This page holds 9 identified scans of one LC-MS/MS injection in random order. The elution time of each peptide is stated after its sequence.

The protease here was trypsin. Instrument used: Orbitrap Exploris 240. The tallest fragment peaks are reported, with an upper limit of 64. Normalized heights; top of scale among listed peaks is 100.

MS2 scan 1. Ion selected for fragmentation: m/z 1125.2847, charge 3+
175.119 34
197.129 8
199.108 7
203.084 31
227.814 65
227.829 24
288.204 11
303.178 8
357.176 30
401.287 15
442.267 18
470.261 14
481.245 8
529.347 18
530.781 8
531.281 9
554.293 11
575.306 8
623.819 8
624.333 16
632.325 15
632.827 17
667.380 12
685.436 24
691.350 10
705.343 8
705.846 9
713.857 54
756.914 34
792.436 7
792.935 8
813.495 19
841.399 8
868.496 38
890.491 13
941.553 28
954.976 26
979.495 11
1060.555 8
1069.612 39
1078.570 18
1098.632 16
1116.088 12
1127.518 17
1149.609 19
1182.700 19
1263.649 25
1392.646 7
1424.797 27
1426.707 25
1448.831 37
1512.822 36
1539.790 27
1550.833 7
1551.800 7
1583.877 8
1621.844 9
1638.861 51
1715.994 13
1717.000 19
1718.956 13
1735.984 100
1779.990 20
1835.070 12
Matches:
1. AIIHAGTGNGSVANYIVPTLNQLQQQGVQIIR | near certain
Marked peaks: 1735.98 = y15 | 713.86 = b15(2+) | 1638.86 = b17 | 1069.61 = y9 | 868.50 = y15(2+) | 175.12 = y1 | 941.55 = y8 | 1424.80 = y12 | 1539.79 = b16 | 1263.65 = b14 | 1426.71 = b15 | 685.44 = y6 | 1182.70 = y10 | 813.50 = y7 | 1149.61 = b13 | 1078.57 = b12 | 529.35 = y4 | 632.83 = b14(2+) isotope | 401.29 = y3 | 632.33 = b14(2+) | 1718.96 = y15-17 | 667.38 = internal PTLNQL | 979.50 = b11 | 554.29 = internal PTLNQ | 288.20 = y2 | 705.85 = b15-17(2+) isotope | 1621.84 = b17-17 | 531.28 = b12-18(2+) isotope | 1060.56 = b12-18 | 481.25 = b11-18(2+) | 530.78 = b12-18(2+) | 575.31 = b13(2+) | 623.82 = b14-17(2+) | 197.13 = internal VP | 705.34 = b15-17(2+) | 199.11 = internal PT
Recorded at 12.8 min

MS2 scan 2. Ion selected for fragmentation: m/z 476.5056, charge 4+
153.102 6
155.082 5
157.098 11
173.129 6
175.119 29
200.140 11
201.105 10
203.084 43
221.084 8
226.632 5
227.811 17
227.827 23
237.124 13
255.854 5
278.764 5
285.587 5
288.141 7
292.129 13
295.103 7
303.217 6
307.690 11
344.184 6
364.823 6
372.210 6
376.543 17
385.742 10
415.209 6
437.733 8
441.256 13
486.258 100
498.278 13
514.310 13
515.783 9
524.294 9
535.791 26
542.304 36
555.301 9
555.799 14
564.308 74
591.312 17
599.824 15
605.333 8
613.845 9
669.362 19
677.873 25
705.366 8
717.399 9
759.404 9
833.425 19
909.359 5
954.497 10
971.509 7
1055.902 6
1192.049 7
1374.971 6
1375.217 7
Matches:
1. RVGGATYQVPMEVRPSR | near certain
Marked peaks: 486.26 = y8(2+) | 542.30 = b6 | 175.12 = y1 | 535.79 = y9(2+) | 833.43 = b8 | 591.31 = y10-17(2+) | 599.82 = y10(2+) | 498.28 = y4-17 | 292.13 = internal YQ | 441.26 = b5 | 514.31 = a6 | 307.69 = y5(2+) | 157.10 = internal VG | 524.29 = b6-18 | 705.37 = b7 | 437.73 = y7(2+) | 971.51 = y8 | 344.18 = b7-18(2+) | 372.21 = y6(2+)
Recorded at 9.0 min

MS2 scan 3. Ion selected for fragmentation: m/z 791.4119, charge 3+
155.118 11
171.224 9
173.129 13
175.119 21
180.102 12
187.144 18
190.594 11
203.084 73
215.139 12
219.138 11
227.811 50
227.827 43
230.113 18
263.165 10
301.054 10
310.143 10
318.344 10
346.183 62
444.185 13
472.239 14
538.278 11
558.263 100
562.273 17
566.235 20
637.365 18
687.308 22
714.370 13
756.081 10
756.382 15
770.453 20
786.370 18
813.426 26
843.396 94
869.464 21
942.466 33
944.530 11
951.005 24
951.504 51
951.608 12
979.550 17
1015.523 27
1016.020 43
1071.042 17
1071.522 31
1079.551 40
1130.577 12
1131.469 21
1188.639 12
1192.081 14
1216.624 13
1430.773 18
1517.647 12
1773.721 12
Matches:
1. LTQEYLIRNGLEVGVEPDGNR | near certain
Marked peaks: 558.26 = y5 | 843.40 = y8 | 346.18 = y3 | 951.50 = y17(2+) isotope | 1016.02 = y18(2+) isotope | 1079.55 = y19(2+) | 942.47 = y9 | 1071.52 = y10 | 1015.52 = y18(2+) | 951.01 = y17(2+) | 687.31 = y6 | 869.46 = y16(2+) | 175.12 = y1 | 187.14 = a2 | 1430.77 = b12 | 786.37 = y7 | 230.11 = internal TQ | 1071.04 = y19-17(2+) | 756.38 = y14(2+) | 472.24 = b4 | 444.19 = y4-17 | 1188.64 = b10 | 215.14 = b2
Recorded at 10.9 min

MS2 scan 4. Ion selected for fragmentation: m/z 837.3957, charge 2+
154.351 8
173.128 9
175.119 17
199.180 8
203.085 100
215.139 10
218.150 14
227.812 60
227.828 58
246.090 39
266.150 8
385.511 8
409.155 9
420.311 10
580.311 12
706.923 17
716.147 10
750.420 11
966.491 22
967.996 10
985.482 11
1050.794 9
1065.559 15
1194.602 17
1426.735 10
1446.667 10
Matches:
1. MNYAEVESGIGAYAAK | near certain
Marked peaks: 246.09 = b2 | 966.49 = y10 | 1194.60 = y12 | 1065.56 = y11 | 218.15 = y2 | 580.31 = y6 | 750.42 = y8 | 409.16 = b3
Recorded at 11.1 min

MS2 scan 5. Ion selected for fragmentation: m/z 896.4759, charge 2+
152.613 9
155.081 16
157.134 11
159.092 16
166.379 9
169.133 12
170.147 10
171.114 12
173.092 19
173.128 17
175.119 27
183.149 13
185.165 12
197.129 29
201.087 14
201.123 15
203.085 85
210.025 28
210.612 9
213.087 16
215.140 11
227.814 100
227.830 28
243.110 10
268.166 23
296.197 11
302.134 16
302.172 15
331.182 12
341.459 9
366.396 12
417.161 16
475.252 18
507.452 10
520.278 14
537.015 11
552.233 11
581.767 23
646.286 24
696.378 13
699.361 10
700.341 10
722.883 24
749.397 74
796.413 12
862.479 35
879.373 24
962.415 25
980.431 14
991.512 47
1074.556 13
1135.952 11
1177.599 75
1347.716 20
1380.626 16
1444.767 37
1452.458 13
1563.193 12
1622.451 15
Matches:
1. VTFPGLWELPFGTTAR | near certain
Marked peaks: 1177.60 = y10 | 749.40 = y7 | 991.51 = y9 | 1444.77 = y13 | 862.48 = y8 | 175.12 = y1 | 722.88 = y13(2+) | 268.17 = internal PGL | 1347.72 = y12 | 173.13 = a2 | 159.09 = imm(W) | 201.12 = b2 | 796.41 = y14(2+)
Recorded at 14.0 min

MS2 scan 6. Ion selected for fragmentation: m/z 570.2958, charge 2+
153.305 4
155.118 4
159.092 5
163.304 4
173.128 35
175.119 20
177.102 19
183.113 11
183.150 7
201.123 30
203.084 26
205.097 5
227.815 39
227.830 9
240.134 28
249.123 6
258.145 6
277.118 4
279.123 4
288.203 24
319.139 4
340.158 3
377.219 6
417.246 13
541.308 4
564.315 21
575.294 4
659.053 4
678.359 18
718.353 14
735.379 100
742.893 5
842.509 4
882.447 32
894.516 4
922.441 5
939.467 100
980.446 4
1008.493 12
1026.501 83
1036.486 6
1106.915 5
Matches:
1. LSGFGNFELR | near certain
Marked peaks: 735.38 = y6 | 939.47 = y8 | 1026.50 = y9 | 173.13 = a2 | 882.45 = y7 | 201.12 = b2 | 240.13 = b3-18 | 288.20 = y2 | 564.32 = y4 | 175.12 = y1 | 177.10 = internal GF-28 | 678.36 = y5 | 718.35 = y6-17 | 417.25 = y3 | 1008.49 = y9-18 | 183.11 = b2-18 | 258.15 = b3 | 249.12 = internal FE-28 | 205.10 = internal GF | 922.44 = y8-17 | 319.14 = internal FGN | 277.12 = internal FE
Recorded at 11.6 min

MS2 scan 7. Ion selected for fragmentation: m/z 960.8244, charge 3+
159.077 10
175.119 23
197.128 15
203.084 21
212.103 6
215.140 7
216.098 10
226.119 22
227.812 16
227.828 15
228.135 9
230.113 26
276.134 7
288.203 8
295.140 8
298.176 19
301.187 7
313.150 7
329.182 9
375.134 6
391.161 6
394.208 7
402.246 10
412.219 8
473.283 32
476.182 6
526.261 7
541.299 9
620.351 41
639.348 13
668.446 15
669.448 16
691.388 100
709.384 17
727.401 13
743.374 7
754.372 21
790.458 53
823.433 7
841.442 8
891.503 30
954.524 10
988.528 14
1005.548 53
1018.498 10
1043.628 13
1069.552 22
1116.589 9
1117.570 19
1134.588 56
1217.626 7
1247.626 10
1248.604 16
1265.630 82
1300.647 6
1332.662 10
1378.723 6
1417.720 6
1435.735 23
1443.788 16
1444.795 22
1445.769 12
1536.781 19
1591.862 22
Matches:
1. ITTPQSVNLDFQTGIMENTVAFANLR | near certain
Marked peaks: 691.39 = y6 | 1265.63 = y11 | 1134.59 = y10 | 790.46 = y7 | 1005.55 = y9 | 620.35 = y5 | 473.28 = y4 | 891.50 = y8 | 230.11 = internal QT | 1435.74 = y13 | 175.12 = y1 | 226.12 = internal PQ | 1069.55 = b10 | 1536.78 = y14 | 1117.57 = y10-17 | 298.18 = b3-18 | 709.38 = b7-18 | 1248.60 = y11-17 | 197.13 = b2-18 | 988.53 = y9-17 | 727.40 = b7 | 639.35 = internal PQSVNL | 216.10 = internal QS | 402.25 = y3 | 159.08 = internal TG | 1247.63 = y11-18 | 954.52 = b9 | 541.30 = b5 | 228.14 = internal NL | 1116.59 = y10-18 | 412.22 = internal PQSV | 295.14 = internal PQS-18 | 288.20 = y2 | 841.44 = b8 | 526.26 = internal PQSVN | 823.43 = b8-18 | 313.15 = internal PQS | 215.14 = b2 | 276.13 = internal FQ | 212.10 = internal QT-18 | 391.16 = internal DFQ | 1378.72 = y12 | 476.18 = internal MENT | 375.13 = internal MEN | 1417.72 = y13-18
Recorded at 13.5 min

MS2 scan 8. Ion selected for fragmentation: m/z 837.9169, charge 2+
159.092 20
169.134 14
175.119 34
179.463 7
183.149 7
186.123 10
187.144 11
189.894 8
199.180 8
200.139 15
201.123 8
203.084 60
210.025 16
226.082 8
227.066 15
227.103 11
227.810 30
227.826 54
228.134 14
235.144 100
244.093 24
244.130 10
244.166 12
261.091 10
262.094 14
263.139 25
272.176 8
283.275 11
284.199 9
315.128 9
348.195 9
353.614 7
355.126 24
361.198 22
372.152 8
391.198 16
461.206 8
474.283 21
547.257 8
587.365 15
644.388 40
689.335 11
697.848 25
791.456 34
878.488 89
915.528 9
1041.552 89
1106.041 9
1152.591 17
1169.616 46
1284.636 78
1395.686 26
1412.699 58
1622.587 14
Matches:
1. YVQDQYSFGLLWR | near certain
Marked peaks: 235.14 = a2 | 1041.55 = y8 | 878.49 = y7 | 1284.64 = y10 | 1412.70 = y11 | 1169.62 = y9 | 644.39 = y5 | 791.46 = y6 | 175.12 = y1 | 263.14 = b2 | 697.85 = y11-18(2+) | 244.09 = internal QD | 361.20 = y2 | 474.28 = y3 | 159.09 = imm(W) | 1152.59 = y9-17 | 391.20 = b3 | 200.14 = internal VQ-28 | 587.37 = y4 | 228.13 = internal VQ | 284.20 = internal GLL | 372.15 = internal QDQ
Recorded at 13.0 min

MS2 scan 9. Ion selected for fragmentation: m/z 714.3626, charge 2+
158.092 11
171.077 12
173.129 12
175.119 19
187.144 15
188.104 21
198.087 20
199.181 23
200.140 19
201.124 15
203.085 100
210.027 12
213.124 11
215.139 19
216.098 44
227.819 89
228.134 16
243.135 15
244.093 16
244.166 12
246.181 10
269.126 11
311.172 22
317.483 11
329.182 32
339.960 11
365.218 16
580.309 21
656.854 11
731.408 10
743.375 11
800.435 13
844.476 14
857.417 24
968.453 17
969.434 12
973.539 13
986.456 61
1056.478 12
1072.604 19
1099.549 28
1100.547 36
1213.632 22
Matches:
1. NTLIENYGSAFAK | near certain
Marked peaks: 986.46 = y9 | 216.10 = b2 | 1100.55 = y10 isotope | 329.18 = b3 | 1099.55 = y10 | 857.42 = y8 | 311.17 = b3-18 | 188.10 = a2 | 580.31 = y6 | 198.09 = b2-18 | 200.14 = y2-18 | 968.45 = y9-18 | 365.22 = y3 | 201.12 = y2-17 | 969.43 = y9-17 | 743.38 = y7
Recorded at 11.1 min